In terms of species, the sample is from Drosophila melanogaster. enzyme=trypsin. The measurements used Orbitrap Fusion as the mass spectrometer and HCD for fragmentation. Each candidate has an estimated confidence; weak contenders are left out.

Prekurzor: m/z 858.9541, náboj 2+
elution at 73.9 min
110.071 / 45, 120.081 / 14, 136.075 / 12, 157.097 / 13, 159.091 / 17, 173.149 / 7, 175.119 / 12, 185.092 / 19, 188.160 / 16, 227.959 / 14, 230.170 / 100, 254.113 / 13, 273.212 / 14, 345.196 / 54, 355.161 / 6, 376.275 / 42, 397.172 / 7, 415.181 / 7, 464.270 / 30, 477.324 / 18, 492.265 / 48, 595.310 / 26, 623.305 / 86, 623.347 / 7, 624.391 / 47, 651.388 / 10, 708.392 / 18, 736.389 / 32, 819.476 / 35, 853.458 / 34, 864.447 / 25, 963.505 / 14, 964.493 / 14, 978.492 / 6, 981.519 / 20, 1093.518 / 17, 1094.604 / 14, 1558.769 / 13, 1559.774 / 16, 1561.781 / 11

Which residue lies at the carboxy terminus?
Lysine, K.

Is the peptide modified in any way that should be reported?
Yes, the peptide bears a TMT 6/10/11-plex tag on the N-terminus and a TMT 6/10/11-plex tag on K11.

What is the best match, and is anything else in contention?
[TMT6plex]-DFMIQGGDFTK[TMT6plex]
Posterior probability: 99%

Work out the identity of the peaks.
376.275: y1
477.324: y2
624.391: y3
853.458: y6
981.519: y7
1094.604: y8
345.196: b1
492.265: b2
623.305: b3
736.389: b4
864.447: b5
978.492: b7
1093.518: b8
963.505: y7-H2O
964.493: y7-NH3
464.270: a2
595.310: a3
708.392: a4
120.081: imm F
230.170: whole tag

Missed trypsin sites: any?
Missed sites: 0.

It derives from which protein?
Peptidyl-prolyl cis-trans isomerase (Dmel\CG2852, Q9W227), residues 84 to 94.